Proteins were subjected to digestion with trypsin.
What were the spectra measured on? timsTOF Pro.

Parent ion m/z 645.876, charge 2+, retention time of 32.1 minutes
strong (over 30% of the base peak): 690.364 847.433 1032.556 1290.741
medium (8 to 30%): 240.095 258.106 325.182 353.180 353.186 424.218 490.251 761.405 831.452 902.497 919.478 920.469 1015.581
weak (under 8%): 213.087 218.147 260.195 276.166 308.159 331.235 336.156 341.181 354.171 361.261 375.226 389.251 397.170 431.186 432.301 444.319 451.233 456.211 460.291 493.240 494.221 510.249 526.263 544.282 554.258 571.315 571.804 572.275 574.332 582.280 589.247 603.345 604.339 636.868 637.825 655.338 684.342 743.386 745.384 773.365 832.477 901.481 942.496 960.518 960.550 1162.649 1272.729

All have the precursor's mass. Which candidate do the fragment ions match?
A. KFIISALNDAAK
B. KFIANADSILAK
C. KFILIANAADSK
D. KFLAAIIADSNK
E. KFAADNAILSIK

Choice B, KFIANADSILAK.

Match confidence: confident, 98%
Interpreted peaks: 218.147 is y2+; 331.235 is y3+; 444.319 is y4+; 831.452 is y8+; 902.497 is y9+; 1015.581 is y10+; 1162.649 is y11+; 276.166 is b2+; 389.251 is b3+; 460.291 is b4+; 574.332 is b5+; 847.433 is b8+; 424.218 is b8++; 960.518 is b9+; 743.386 is b7-NH3+; 942.496 is b9-H2O+; 361.261 is a3+; 636.868 is precursor-H2O++; 1290.741 is precursor+
Probable second peptide in the scan: EQIASASLDDLK [z=2] - 258.106 is b2+; 260.195 is y2+; 375.226 is y3+; 490.251 is y4+; 690.364 is y6+; 761.405 is y7+; 919.478 is y9+; 1032.556 is y10+